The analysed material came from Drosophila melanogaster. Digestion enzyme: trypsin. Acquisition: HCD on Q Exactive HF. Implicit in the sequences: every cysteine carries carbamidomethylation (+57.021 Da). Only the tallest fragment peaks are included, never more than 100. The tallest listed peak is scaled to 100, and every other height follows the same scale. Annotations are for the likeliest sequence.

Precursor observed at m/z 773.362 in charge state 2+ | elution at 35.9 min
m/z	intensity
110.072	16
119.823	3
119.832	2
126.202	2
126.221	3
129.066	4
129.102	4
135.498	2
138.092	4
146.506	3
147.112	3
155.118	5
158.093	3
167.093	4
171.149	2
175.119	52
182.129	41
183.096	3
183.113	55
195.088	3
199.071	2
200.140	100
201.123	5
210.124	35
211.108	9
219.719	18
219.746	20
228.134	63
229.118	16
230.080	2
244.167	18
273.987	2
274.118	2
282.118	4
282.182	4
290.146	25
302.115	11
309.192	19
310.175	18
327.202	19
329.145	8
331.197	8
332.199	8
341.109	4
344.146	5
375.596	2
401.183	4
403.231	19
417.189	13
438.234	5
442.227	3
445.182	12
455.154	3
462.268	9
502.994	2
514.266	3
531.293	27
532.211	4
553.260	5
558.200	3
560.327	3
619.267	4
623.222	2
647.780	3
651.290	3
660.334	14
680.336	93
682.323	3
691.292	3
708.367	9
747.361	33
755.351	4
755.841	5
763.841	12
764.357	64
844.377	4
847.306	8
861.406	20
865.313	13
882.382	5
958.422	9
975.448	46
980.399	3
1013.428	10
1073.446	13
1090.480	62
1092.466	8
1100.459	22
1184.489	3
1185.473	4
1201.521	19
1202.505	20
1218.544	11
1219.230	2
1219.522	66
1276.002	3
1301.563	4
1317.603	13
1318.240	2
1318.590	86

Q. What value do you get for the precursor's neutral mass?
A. The expression (m/z − 1.00728) × 2 evaluates to 1544.709 Da.

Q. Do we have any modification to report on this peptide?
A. Yes. Modification list: oxidation on M6.

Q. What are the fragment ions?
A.
ion	m/z
y1-NH3	158.09
y1	175.12
a2	200.14
b2-H2O	210.12
b2-NH3	211.11
b2	228.13
y2	290.15
y11-NH3^2+	651.29
precursor-H2O^2+	764.36
y11-NH3	1301.56
y11	1318.59

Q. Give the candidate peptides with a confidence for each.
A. QVPMDM[Oxidation]DPGIRDR - probable / QVPM[Oxidation]DMDPGIRDR - outside chance / VQPMDM[Oxidation]DPGIRDR - outside chance
Probable co-eluting peptide: YSGHSMSDPGTSYR [z=2] - b4 445.18, b5 532.21, y6 680.34, b8 865.31